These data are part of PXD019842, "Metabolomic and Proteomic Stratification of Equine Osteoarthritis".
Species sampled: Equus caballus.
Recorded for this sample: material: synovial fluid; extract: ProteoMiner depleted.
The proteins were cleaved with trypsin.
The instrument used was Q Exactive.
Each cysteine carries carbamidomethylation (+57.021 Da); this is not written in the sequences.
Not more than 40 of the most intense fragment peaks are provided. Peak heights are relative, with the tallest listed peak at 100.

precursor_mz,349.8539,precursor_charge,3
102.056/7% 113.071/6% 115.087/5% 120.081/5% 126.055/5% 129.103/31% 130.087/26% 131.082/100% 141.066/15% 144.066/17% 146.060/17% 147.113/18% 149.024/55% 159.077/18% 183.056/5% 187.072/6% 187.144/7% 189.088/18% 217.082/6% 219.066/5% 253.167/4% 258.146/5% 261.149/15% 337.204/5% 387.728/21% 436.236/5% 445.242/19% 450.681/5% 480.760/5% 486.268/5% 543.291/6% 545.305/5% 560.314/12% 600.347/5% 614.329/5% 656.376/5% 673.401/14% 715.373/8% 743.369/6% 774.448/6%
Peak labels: a2 = 131.082, y1-H2O = 129.103, y1-NH3 = 130.087, y6++ = 387.728, y7++ = 445.242, y1 = 147.113, b2 = 159.077, int. DT-CO = 189.088, b2-H2O = 141.066, y5 = 673.401, y4 = 560.314, imm. E = 102.056, int. DT = 217.082, y6 = 774.448, int. AD = 187.072, y4-NH3 = 543.291, y7-H2O++ = 436.236, y8++ = 480.760, y2-H2O = 258.146, y5-NH3 = 656.376, y5++ = 337.204, int. DTLR = 486.268
Sequence: SADTLRQEK [almost certain, 99%]
Modifications: none; Formula: C42H74N14O17; Theoretical neutral mass: 1046.5356 Da; Error: +4.0 ppm; Share of listed intensity explained: 66%; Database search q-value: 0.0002; Species: Equus caballus